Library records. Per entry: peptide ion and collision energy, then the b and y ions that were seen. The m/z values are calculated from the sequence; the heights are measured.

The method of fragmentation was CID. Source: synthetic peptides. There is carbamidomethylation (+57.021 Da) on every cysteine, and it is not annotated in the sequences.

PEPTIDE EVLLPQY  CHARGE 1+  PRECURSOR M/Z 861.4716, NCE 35
#1 mz=310.140 I=1 ion=y2
#2 mz=407.193 I=100 ion=y3
#3 mz=455.286 I=2 ion=b4
#4 mz=520.277 I=7 ion=y4
#5 mz=633.361 I=3 ion=y5
#6 mz=680.398 I=6 ion=b6

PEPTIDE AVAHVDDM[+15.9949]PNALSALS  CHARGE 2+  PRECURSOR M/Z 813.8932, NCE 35
#1 mz=377.203 I=5 ion=y4
#2 mz=478.277 I=2 ion=b5
#3 mz=490.287 I=3 ion=y5
#4 mz=561.324 I=2 ion=y6
#5 mz=569.253 I=10 ion=b11++
#6 mz=593.304 I=1 ion=b6
#7 mz=625.795 I=21 ion=b12++
#8 mz=669.311 I=8 ion=b13++
#9 mz=704.830 I=66 ion=b14++
#10 mz=708.331 I=7 ion=b7
#11 mz=728.840 I=6 ion=y14++
#12 mz=761.372 I=100 ion=b15++
#13 mz=772.420 I=15 ion=y8
#14 mz=855.367 I=18 ion=b8
#15 mz=919.455 I=3 ion=y9
#16 mz=1066.462 I=4 ion=b10
#17 mz=1137.499 I=11 ion=b11
#18 mz=1149.509 I=2 ion=y11
#19 mz=1250.583 I=25 ion=b12
#20 mz=1337.615 I=6 ion=b13
#21 mz=1408.653 I=5 ion=b14

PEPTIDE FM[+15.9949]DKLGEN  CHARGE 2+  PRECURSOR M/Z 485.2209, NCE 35
#1 mz=262.103 I=2 ion=y2
#2 mz=295.111 I=24 ion=b2
#3 mz=319.125 I=4 ion=y3
#4 mz=354.673 I=1 ion=b6++
#5 mz=410.138 I=17 ion=b3
#6 mz=411.687 I=13 ion=y7++
#7 mz=419.194 I=25 ion=b7++
#8 mz=432.209 I=8 ion=y4
#9 mz=538.233 I=7 ion=b4
#10 mz=560.304 I=8 ion=y5
#11 mz=651.317 I=8 ion=b5
#12 mz=675.331 I=100 ion=y6
#13 mz=708.339 I=6 ion=b6
#14 mz=822.366 I=12 ion=y7
#15 mz=837.381 I=35 ion=b7

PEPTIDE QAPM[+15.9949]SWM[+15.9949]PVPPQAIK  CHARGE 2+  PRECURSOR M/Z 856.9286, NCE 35
#1 mz=331.234 I=2 ion=y3
#2 mz=556.345 I=2 ion=y5
#3 mz=635.337 I=5 ion=y11++
#4 mz=653.398 I=91 ion=y6
#5 mz=717.302 I=4 ion=b6
#6 mz=757.381 I=100 ion=y13++
#7 mz=792.899 I=7 ion=y14++
#8 mz=849.519 I=19 ion=y8
#9 mz=996.555 I=19 ion=y9
#10 mz=1060.459 I=27 ion=b9
#11 mz=1182.634 I=3 ion=y10
#12 mz=1269.666 I=5 ion=y11
#13 mz=1382.623 I=1 ion=b12
#14 mz=1513.754 I=3 ion=y13
#15 mz=1566.744 I=3 ion=b14

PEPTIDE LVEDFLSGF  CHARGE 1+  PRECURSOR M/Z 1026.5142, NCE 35
#1 mz=342.202 I=2 ion=b3
#2 mz=423.224 I=7 ion=y4
#3 mz=457.229 I=12 ion=b4
#4 mz=570.292 I=14 ion=y5
#5 mz=604.298 I=42 ion=b5
#6 mz=685.319 I=11 ion=y6
#7 mz=717.382 I=100 ion=b6
#8 mz=804.414 I=86 ion=b7
#9 mz=814.362 I=18 ion=y7
#10 mz=861.435 I=77 ion=b8

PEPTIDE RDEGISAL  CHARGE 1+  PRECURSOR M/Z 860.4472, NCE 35
#1 mz=272.135 I=47 ion=b2
#2 mz=290.171 I=1 ion=y3
#3 mz=401.178 I=100 ion=b3
#4 mz=458.199 I=15 ion=b4
#5 mz=571.283 I=22 ion=b5
#6 mz=589.319 I=9 ion=y6
#7 mz=658.315 I=25 ion=b6
#8 mz=704.346 I=2 ion=y7
#9 mz=729.353 I=63 ion=b7

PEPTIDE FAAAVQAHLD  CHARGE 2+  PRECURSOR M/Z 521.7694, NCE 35
#1 mz=219.113 I=38 ion=b2
#2 mz=247.129 I=7 ion=y2
#3 mz=290.150 I=29 ion=b3
#4 mz=292.145 I=1 ion=y5++
#5 mz=341.680 I=5 ion=y6++
#6 mz=361.187 I=29 ion=b4
#7 mz=377.198 I=4 ion=y7++
#8 mz=384.188 I=16 ion=y3
#9 mz=398.709 I=6 ion=b8++
#10 mz=412.717 I=16 ion=y8++
#11 mz=448.235 I=18 ion=y9++
#12 mz=455.225 I=96 ion=y4
#13 mz=460.255 I=47 ion=b5
#14 mz=583.283 I=58 ion=y5
#15 mz=588.314 I=18 ion=b6
#16 mz=659.351 I=15 ion=b7
#17 mz=682.352 I=80 ion=y6
#18 mz=753.389 I=46 ion=y7
#19 mz=796.410 I=13 ion=b8
#20 mz=824.426 I=100 ion=y8
#21 mz=895.463 I=12 ion=y9
#22 mz=909.494 I=2 ion=b9

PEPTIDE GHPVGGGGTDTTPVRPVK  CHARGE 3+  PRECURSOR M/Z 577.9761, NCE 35
#1 mz=195.088 I=7 ion=b2
#2 mz=348.232 I=2 ion=y6++
#3 mz=449.279 I=2 ion=y8++
#4 mz=505.252 I=1 ion=b6
#5 mz=671.360 I=5 ion=y14++
#6 mz=695.456 I=5 ion=y6
#7 mz=720.894 I=3 ion=y15++
#8 mz=769.420 I=100 ion=y16++